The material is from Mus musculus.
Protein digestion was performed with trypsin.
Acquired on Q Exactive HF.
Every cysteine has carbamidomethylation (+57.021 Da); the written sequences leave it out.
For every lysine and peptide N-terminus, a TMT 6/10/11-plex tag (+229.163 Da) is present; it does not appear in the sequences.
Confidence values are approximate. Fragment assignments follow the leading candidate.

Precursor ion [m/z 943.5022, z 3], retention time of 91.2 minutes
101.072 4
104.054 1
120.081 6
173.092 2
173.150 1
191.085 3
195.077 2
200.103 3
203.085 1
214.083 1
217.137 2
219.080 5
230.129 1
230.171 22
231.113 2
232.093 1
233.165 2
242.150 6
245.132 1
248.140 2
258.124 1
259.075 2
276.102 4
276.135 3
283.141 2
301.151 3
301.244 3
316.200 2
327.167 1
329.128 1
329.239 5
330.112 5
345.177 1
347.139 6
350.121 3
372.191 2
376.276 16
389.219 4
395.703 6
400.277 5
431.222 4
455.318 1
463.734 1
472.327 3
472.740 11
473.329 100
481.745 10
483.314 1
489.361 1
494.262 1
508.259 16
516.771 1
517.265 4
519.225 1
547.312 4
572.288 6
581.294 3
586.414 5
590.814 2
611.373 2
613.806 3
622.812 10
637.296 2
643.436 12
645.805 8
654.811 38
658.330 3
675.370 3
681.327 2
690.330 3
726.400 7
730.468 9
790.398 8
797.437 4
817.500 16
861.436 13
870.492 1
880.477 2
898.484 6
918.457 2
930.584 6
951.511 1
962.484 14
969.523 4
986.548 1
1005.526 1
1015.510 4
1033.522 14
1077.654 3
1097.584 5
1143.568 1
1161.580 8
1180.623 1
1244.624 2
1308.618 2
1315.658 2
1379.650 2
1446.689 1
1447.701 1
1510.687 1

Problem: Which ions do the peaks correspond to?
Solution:
101.072 → Q immonium
104.054 → M immonium
120.081 → F immonium
173.092 → int AT
191.085 → int AM[+15.9949]-28
200.103 → int AQ
203.085 → int AM
214.083 → int SSG-18
217.137 → int ML-28
219.080 → int AM[+15.9949]
230.171 → cleaved tag
232.093 → int SSG
242.150 → int LQ
245.132 → int ML
248.140 → int QF-28
276.102 → int M[+15.9949]Q
276.135 → int QF
283.141 → int TAQ-18
301.151 → int TAQ
301.244 → a1
329.239 → b1
345.177 → int ISSG
347.139 → int AM[+15.9949]Q
350.121 → int M[+15.9949]AM
372.191 → int ATAQ
376.276 → y1
389.219 → int LQF
400.277 → b2
455.318 → y2-18
473.329 → y2
483.314 → b3-64
547.312 → b3
586.414 → y3
611.373 → b4-64
643.436 → y4
675.370 → b4
726.400 → b5-64
730.468 → y5
790.398 → b5
797.437 → b6-64
817.500 → y6
861.436 → b6
898.484 → y14(2+)
930.584 → y7
962.484 → b7
969.523 → b8-64
1005.526 → a8
1015.510 → b8-18
1033.522 → b8
1077.654 → y8
1097.584 → b9-64
1143.568 → b9-18
1161.580 → b9
1244.624 → b10-64
1308.618 → b10
1315.658 → b11-64
1379.650 → b11
1446.689 → b12-64
1447.701 → b12-64 isotope
1510.687 → b12

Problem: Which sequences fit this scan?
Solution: VAM[+15.9949]QDATAQM[+15.9949]AMLQFISSGLPK
How sure: almost certain, 99%

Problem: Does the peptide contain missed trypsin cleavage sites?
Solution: No.

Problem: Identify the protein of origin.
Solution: Aconitate hydratase, mitochondrial (Aco2, Q99KI0), residues 96 to 117.